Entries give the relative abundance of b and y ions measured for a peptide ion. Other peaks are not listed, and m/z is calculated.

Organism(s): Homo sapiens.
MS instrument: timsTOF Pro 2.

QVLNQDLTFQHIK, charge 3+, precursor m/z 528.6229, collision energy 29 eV
228.134	51	b2
260.197	100	y2
387.219	74	y6^2
397.256	50	y3
443.761	54	y7^2
455.261	38	b4
501.274	77	y8^2
525.314	43	y4
565.304	54	y9^2
622.325	72	y10^2
672.383	81	y5
678.867	83	y11^2
698.347	82	b6
773.430	49	y6
811.431	35	b7
886.515	77	y7
1001.541	62	y8
1129.600	12	y9

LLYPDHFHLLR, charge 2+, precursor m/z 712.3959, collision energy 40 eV
288.203	82	y2
390.239	65	b3
685.414	84	y5
739.377	33	b6
822.473	100	y6
937.500	51	y7
1034.553	47	y8
1197.616	29	y9
1310.700	40	y10

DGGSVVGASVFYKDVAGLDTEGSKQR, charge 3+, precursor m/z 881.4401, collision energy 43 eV
317.109	100	b4
403.212	19	y7^2
416.178	42	b5
431.272	39	y3
515.246	21	b6
545.778	48	y10^2
572.267	49	b7
575.326	42	y5
581.297	39	y11^2
643.305	17	b8
691.833	39	b14^2
704.369	12	y6
730.337	27	b9
752.392	36	y14^2
805.396	32	b17^2
805.416	41	y7
833.923	46	y15^2
907.458	36	y16^2
920.443	34	y8
956.992	54	y17^2
976.473	16	b11
1000.508	25	y18^2
1033.527	44	y9
1036.026	4	y19^2
1063.008	29	b22^2
1064.537	38	y20^2
1090.549	31	y10
1114.071	23	y21^2
1161.586	30	y11
1163.605	36	y22^2
1207.122	35	y23^2
1235.632	18	y24^2
1375.681	20	y13
1382.659	26	b14
1503.776	5	y14

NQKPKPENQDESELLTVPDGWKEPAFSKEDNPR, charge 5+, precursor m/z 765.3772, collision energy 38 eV
371.204	81	b3
386.215	43	y3
496.743	85	y8^2
501.242	8	y4
590.291	93	b10^2
630.284	66	y5
654.813	96	b11^2
698.329	56	b12^2
709.357	72	y12^2
762.850	100	b13^2
802.397	60	y13^2
819.392	92	b14^2
845.411	34	y7
875.934	63	b15^2
888.421	72	y15^2
926.458	46	b16^2
936.947	78	y16^2
975.992	52	b17^2
986.482	53	y17^2
992.480	43	y8
1037.005	51	y18^2
1093.547	57	y19^2
1160.569	32	y10
1289.612	77	y11
1308.618	40	b11
1603.786	31	y13

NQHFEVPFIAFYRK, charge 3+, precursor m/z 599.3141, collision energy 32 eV
307.176	56	y4^2
342.695	47	y5^2
378.177	63	b6^2
399.237	53	y6^2
426.704	51	b7^2
466.277	100	y3
472.771	50	y7^2
500.238	53	b8^2
521.298	58	y8^2
527.236	63	b4
556.780	94	b9^2
613.346	28	y4
656.279	64	b5
684.383	63	y5
755.347	72	b6
797.467	65	y6
852.400	20	b7
944.535	44	y7
999.468	31	b8
1041.588	38	y8
1112.552	30	b9

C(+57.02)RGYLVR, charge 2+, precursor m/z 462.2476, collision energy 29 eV
317.139	39	b2
387.271	72	y3
537.224	100	b4
550.335	38	y4
607.356	65	y5
650.308	64	b5
749.376	31	b6

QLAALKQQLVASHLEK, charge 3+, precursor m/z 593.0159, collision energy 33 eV
276.155	49	y2
313.187	63	b3
377.235	57	b7^2
384.224	38	b4
389.239	49	y3
497.308	49	b5
526.298	74	y4
613.330	49	y5
625.403	45	b6
640.870	57	y11^2
684.367	100	y6
697.412	57	y12^2
732.930	43	y13^2
753.462	45	b7
768.449	45	y14^2
783.436	54	y7
824.991	35	y15^2
896.520	56	y8
994.604	35	b9
1024.579	53	y9
1152.637	59	y10
1280.732	41	y11

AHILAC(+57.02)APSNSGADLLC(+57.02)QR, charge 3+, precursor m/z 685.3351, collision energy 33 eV
288.650	100	y4^2
303.178	43	y2
322.187	88	b3
333.673	62	b6^2
345.192	30	y5^2
369.192	44	b7^2
402.705	45	y6^2
417.718	49	b8^2
435.271	30	b4
463.208	33	y3
506.309	26	b5
561.772	49	b11^2
576.292	35	y4
590.282	24	b12^2
625.801	44	b13^2
659.314	42	y12^2
666.339	27	b6
683.314	70	b14^2
689.376	66	y5
694.833	5	y13^2
737.376	39	b7
796.398	5	b16^2
804.403	60	y6
875.440	62	y7
876.414	10	b17^2
921.461	11	b9
923.451	23	y17^2
932.462	28	y8
1019.494	5	y9
1035.504	27	b10
1122.536	21	b11
1133.537	25	y10
1179.557	21	b12
1220.569	20	y11
1317.622	11	y12
1365.622	19	b14

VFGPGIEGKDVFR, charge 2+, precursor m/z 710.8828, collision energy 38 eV
247.144	94	b2
421.256	68	y3
536.283	45	y4
664.378	56	y5
721.399	99	y6
757.388	41	b8
850.442	100	y7
963.526	51	y8
1000.510	30	b10
1020.547	32	y9
1099.578	25	b11
1117.600	25	y10
1174.621	42	y11

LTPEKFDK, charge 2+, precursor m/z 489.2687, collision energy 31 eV
215.139	19	b2
409.208	8	y3
537.303	55	y4
666.346	25	y5
763.398	100	y6
831.425	26	b7
864.446	30	y7

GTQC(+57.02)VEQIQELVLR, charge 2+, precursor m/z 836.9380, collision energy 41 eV
288.203	99	y2
387.271	53	y3
447.166	70	b4
500.355	100	y4
546.234	51	b5
629.398	74	y5
675.277	54	b6
757.457	34	y6
803.335	52	b7
870.541	96	y7
916.419	75	b8
998.599	82	y8
1127.642	82	y9
1226.710	35	y10
1286.604	23	b11
1385.673	55	b12
1386.741	41	y11
1498.757	79	b13